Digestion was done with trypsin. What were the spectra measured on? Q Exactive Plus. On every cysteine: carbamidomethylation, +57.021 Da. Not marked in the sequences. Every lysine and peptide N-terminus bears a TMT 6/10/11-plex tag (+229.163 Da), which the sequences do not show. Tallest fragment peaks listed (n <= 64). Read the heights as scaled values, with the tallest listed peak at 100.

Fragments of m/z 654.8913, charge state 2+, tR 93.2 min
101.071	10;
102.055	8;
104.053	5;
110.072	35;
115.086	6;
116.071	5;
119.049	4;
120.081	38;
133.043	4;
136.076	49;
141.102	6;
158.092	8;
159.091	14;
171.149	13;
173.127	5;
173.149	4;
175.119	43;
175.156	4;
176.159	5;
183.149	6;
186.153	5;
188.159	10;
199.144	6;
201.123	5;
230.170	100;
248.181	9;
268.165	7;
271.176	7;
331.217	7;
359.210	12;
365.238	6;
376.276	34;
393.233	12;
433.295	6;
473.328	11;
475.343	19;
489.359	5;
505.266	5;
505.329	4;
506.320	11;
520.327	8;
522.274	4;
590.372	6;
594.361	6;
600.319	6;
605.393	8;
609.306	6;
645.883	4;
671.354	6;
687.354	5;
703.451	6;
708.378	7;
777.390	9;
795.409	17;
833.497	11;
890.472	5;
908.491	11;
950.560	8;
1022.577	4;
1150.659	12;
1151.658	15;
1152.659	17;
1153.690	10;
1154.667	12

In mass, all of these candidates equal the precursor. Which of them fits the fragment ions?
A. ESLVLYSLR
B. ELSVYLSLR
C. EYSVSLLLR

(C)
b and y ions that find a matching peak: 3 for A, 3 for B and 8 for C.

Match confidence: very high
Matched peaks: {"102.055": "imm. E", "136.076": "imm. Y", "158.092": "y1-17", "175.119": "y1", "230.170": "whole tag", "271.176": "y2-17", "331.217": "a1", "359.210": "b1", "522.274": "b2", "609.306": "b3", "645.883": "parent-18(2+)", "708.378": "b4", "777.390": "b5-18", "795.409": "b5", "890.472": "b6-18", "908.491": "b6", "950.560": "y8"}